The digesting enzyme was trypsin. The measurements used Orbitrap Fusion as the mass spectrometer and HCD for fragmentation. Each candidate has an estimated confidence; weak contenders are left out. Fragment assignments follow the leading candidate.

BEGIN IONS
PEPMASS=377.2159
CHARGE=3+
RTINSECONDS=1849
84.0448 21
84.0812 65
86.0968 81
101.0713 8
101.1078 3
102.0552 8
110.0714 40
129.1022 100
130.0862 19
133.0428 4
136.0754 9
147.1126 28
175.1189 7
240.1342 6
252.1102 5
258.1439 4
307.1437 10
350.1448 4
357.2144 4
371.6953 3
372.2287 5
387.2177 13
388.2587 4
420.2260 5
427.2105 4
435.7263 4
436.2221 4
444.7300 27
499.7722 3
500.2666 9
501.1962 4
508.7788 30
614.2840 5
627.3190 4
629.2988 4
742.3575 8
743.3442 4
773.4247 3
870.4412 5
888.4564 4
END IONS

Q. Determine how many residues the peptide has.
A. Peptide length = 9 residues.

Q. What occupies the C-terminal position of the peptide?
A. Lysine [K].

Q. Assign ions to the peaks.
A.
84.04,Imm-Q-NH3
84.08,Imm-K-NH3
86.10,Imm-L/I
101.07,Imm-Q
101.11,Imm-K
129.10,y1-H2O
130.09,y1-NH3
147.11,y1
258.14,y2-NH3
357.21,b3
371.70,b6²⁺
387.22,y6²⁺
388.26,y3
435.73,y7-H2O²⁺
436.22,y7-NH3²⁺
444.73,y7²⁺
499.77,y8-H2O²⁺
500.27,y8-NH3²⁺
508.78,y8²⁺
773.42,y6
870.44,y7-H2O
888.46,y7

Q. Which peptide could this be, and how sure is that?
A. LKDNRDLQK (very strong)

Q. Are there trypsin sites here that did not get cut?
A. Yes, 2; the enzyme did not cut after K2 and R5.

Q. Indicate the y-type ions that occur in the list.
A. y1, y3, y6, y7 and y8.

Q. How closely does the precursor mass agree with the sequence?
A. Theoretical m/z = 377.2157, thus error = +0.7 ppm.

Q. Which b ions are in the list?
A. b3 and b6.